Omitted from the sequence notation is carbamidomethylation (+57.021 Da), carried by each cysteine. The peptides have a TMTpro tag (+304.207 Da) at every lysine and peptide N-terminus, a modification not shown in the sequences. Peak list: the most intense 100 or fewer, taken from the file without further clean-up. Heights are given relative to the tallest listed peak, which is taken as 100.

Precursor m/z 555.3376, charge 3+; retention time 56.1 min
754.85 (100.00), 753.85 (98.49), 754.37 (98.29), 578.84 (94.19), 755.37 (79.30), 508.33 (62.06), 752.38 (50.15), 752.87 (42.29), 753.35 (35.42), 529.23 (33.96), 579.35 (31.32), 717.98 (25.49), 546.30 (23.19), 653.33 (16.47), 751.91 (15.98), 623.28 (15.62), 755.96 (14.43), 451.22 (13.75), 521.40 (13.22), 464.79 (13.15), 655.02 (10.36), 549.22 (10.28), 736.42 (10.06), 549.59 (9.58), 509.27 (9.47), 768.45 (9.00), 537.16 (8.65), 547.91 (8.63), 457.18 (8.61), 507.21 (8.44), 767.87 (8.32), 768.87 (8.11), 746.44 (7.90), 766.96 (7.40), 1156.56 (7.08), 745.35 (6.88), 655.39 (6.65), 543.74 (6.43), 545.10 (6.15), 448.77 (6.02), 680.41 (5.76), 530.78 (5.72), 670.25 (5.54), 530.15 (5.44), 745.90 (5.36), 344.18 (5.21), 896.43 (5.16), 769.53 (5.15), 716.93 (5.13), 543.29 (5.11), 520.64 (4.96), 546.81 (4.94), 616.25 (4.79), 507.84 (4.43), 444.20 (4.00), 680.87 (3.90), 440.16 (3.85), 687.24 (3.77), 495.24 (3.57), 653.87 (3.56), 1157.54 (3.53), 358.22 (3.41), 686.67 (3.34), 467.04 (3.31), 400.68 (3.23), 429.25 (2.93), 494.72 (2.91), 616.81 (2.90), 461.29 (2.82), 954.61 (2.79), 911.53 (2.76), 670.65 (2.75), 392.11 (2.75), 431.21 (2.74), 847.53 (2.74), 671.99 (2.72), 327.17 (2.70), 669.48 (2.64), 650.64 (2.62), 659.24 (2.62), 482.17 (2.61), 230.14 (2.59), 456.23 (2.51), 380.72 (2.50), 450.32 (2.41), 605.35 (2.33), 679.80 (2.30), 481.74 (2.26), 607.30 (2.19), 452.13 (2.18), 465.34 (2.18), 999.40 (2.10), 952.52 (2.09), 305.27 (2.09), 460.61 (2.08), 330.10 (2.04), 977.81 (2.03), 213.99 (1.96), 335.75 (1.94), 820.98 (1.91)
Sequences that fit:
1. RPEIQLDGK: secure
Precursor mass error: -0.3 ppm; Bond coverage: 6 of 8; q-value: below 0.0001; Neutral mass: 1662.991 Da; Order not shown by the fragments: P2-E3, I4-Q5
Ions assigned: 578.84 [b7 2+], 508.33 [y2], 623.28 [y3], 451.22 [y1], 521.40 [b6 2+], 464.79 [b5 2+], 736.42 [y4], 549.59 [prec-H2O 3+], 509.27 [y2 M+1], 1156.56 [b7], 687.24 [b3], 1157.54 [b7 M+1], 461.29 [b1], 605.35 [y3-H2O], 452.13 [y1 M+1]

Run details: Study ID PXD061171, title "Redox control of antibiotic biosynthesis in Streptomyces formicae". Taxon: Streptomyces formicae. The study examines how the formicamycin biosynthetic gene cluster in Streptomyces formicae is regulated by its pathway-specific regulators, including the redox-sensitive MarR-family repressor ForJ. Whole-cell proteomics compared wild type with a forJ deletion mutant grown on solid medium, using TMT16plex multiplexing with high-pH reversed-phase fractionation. Sample details: material: whole-cell biomass; medium: SFM agar; time: 5 days growth. The proteins underwent trypsin digestion. Measured on Orbitrap Eclipse (CID). Expect fragment mass errors of up to 0.5 m/z.